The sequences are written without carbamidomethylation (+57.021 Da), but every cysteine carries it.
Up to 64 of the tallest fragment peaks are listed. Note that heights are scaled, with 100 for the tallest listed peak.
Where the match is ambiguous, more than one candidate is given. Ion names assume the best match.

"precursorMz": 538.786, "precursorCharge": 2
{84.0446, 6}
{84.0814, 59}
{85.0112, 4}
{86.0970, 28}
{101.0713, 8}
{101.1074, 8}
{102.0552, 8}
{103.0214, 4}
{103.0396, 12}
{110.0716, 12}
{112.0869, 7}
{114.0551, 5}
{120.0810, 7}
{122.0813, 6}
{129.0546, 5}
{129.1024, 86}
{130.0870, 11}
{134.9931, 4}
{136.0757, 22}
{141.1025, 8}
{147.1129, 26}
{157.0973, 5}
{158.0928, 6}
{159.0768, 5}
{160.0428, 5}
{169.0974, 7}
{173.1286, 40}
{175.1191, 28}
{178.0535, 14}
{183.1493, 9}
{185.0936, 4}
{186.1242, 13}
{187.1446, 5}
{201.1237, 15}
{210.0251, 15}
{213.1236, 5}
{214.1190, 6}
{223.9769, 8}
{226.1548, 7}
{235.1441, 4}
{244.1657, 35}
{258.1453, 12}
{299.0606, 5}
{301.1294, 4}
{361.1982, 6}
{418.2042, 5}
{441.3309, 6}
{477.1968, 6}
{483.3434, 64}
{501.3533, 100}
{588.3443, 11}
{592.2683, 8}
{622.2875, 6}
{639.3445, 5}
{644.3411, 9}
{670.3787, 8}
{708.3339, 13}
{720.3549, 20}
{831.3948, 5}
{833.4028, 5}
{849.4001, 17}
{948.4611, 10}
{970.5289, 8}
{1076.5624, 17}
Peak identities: 147.1129 -> y1+, 244.1657 -> y2+, 720.3549 -> y6+, 849.4001 -> y7+, 948.4611 -> y8+, 833.4028 -> b7+, 129.1024 -> y1-H2O+, 130.0870 -> y1-NH3+, 226.1548 -> y2-H2O+, 831.3948 -> y7-H2O+, 101.1074 -> a1+, 1076.5624 -> parent+, 84.0446 -> imm E-H2O, 84.0814 -> imm K-NH3, 102.0552 -> imm E, 136.0757 -> imm Y
Sequence: KVEPESYPK (99%)
PTMs: none; Share of listed intensity explained: 37%; Backbone bonds with an ion: 5 of 8; Protein's organism: Saccharomyces cerevisiae; Precursor neutral mass: 1075.557 Da; Stretches of unproven order: P4-Y7

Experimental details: Organisms in this study: Chlamydomonas reinhardtii and Saccharomyces cerevisiae. The sample: material: cell lysate; medium: full medium with 2% glucose; extract: GFP-Trap co-immunoprecipitation, on-bead tryptic digest. Proteolysis was carried out with trypsin. Spectrometer: Q Exactive HF. Fragments with a clear isotope pattern were recalculated as singly charged ions.